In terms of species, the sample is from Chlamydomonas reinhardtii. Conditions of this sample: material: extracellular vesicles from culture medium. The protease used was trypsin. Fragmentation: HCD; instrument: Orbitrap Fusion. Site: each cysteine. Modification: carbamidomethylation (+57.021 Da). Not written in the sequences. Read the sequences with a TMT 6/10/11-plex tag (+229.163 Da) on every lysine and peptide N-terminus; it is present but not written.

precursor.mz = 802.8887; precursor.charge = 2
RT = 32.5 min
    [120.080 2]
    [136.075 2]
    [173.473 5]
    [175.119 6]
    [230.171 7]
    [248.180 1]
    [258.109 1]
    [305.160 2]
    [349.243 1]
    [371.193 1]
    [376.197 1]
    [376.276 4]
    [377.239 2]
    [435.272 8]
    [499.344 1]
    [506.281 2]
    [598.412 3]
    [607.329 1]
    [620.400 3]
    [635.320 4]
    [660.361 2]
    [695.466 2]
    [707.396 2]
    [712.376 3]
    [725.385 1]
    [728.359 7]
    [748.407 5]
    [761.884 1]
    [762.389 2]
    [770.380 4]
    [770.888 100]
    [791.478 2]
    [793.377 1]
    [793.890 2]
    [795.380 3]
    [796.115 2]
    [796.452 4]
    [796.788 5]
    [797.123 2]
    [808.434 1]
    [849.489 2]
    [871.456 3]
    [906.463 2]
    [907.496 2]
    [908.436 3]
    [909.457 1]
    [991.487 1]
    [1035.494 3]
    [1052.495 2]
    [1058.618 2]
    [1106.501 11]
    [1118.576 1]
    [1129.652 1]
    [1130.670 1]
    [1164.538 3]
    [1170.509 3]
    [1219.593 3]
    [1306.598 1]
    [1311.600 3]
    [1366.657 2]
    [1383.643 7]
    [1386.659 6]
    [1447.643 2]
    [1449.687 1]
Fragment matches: {"120.080": "Imm-F", "175.119": "y(1)", "230.171": "whole tag", "305.160": "y(2)-17", "349.243": "a(1)", "377.239": "b(1)", "435.272": "y(3)", "506.281": "b(2)", "607.329": "a(3)", "635.320": "b(3)", "748.407": "b(4)", "770.888": "parent-64^2", "908.436": "b(5)", "1035.494": "y(8)-64", "1106.501": "b(7)-64", "1164.538": "y(9)-64", "1170.509": "b(7)", "1219.593": "b(8)-64", "1366.657": "b(9)-64"}
Possible peptides: {"FEELCM(+15.99)DLFR": "fairly high, 90%"}
Modified residues: oxidation on M6
Calculated mass: 1603.7577 Da
Precursor mass error: +3.2 ppm
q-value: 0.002
Measured neutral mass: 1603.763 Da
Residues the ladder does not order: M6-D7, L8-F9